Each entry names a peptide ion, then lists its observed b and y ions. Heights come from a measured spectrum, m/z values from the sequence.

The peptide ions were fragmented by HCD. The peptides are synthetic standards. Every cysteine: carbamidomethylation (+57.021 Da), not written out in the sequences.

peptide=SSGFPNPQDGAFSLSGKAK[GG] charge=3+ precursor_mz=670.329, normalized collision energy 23
175.071	40	b2
232.093	60	b3
261.156	30	y1
332.193	30	y2
359.216	40	y6++
379.161	160	b4
402.732	30	y7++
460.288	20	y3
476.267	50	y8++
517.309	220	y4
590.257	80	b6
597.809	10	y11++
604.341	470	y5
661.839	30	y12++
710.365	220	y13++
717.425	140	y6
767.386	40	y14++
804.457	170	y7
815.913	999	y15++
874.916	20	b18++
889.447	30	y16++
917.958	100	y17++
951.526	40	y8
987.417	20	b10
1058.454	120	b11
1079.584	20	y10
1194.611	10	y11
1205.522	40	b12
1292.554	40	b13
1419.723	20	y13

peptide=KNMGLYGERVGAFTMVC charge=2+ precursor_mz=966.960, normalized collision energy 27
179.048	344	y1
243.145	55	b2
278.117	266	y2
374.186	55	b3
409.157	67	y3
431.207	22	b4
510.205	55	y4
544.291	111	b5
638.827	33	b12++
657.273	33	y5
707.354	89	b6
712.361	67	b13++
762.885	289	b14++
764.376	33	b7
828.405	688	b15++
877.939	999	b16++
893.419	55	b8
902.913	33	y16++
1040.502	67	y9
1049.520	67	b9
1148.588	78	b10
1169.544	33	y10
1205.609	33	b11
1226.566	222	y11
1276.647	55	b12
1389.629	211	y12
1423.715	55	b13
1502.713	55	y13
1524.763	33	b14
1559.734	122	y14
1655.803	78	b15
1690.775	100	y15
1754.872	33	b16
1804.818	78	y16

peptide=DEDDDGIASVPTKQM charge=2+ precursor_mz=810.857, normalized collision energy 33
150.058	30	y1
245.077	190	b2
278.117	80	y2
360.104	100	b3
406.212	220	y3
475.131	90	b4
507.260	50	y4
590.158	50	b5
604.312	999	y5
647.179	130	b6
703.381	90	y6
760.263	70	b7
790.413	60	y7
831.300	30	b8
861.450	160	y8
1031.555	40	y10
1146.582	30	y11